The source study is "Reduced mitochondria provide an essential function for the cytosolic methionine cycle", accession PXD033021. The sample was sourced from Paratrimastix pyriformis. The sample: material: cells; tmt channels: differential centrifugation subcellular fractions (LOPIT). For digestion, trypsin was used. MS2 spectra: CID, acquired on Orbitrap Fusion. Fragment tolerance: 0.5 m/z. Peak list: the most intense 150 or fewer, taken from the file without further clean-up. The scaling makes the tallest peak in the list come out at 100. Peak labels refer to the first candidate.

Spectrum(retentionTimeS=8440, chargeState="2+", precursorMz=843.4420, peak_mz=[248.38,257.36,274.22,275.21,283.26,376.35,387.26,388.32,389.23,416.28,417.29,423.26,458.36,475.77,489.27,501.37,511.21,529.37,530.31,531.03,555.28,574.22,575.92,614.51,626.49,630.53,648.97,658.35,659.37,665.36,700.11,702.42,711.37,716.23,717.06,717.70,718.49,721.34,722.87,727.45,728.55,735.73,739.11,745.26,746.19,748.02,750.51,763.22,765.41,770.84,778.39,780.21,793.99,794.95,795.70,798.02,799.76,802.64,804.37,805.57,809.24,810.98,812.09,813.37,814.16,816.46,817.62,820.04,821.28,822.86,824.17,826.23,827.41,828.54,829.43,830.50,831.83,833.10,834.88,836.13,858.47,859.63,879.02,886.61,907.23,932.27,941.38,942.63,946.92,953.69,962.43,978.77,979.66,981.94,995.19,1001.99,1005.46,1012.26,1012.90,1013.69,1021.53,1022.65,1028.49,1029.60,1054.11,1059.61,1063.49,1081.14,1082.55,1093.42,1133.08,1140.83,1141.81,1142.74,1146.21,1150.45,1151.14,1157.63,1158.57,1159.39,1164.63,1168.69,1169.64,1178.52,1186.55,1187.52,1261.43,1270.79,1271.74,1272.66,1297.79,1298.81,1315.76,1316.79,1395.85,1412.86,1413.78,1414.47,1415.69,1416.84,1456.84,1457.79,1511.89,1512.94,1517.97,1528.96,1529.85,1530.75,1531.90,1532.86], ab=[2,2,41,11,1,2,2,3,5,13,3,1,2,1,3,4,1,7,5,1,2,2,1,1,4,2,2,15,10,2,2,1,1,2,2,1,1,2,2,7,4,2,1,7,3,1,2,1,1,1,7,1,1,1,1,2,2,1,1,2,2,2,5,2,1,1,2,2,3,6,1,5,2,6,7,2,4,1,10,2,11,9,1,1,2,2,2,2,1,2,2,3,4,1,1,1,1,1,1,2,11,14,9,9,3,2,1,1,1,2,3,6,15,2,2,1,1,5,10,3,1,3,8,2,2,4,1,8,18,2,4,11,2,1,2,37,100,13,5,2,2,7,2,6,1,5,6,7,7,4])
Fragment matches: y2 = 274.22 | y3 = 389.23 | y5 = 665.36 | y7 = 941.38 | y8 = 1028.49 | y9 = 1157.63 | b1 = 416.28 | b2 = 529.37 | b3 = 658.35 | b5 = 858.47 | b6 = 1021.53 | b7 = 1168.69 | b8 = 1297.79 | b9 = 1412.86 | b10 = 1511.89 | b4-H2O = 727.45 | a1 = 388.32 | a2 = 501.37 | b1 isotope = 417.29
Top hit: [TMT6plex]-WLESIYFEDVR
ID confidence: almost certain, 99%
Competing matches: none in contention
Mods: a TMT 6/10/11-plex tag on the N-terminus
Elemental formula: C77[13C]4H117N16[15N]O22
Monoisotopic mass: 1684.8664 Da
Error: +1.8 ppm
Explained intensity: 26%
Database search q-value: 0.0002
Source protein: Nuclear pore complex protein (PAPYR_4894, A0ABQ8UQW8)
Position in protein: 67-77
Protein's organism: Paratrimastix pyriformis
Precursor neutral mass: 1684.869 Da
Order not fixed by the main ion series: none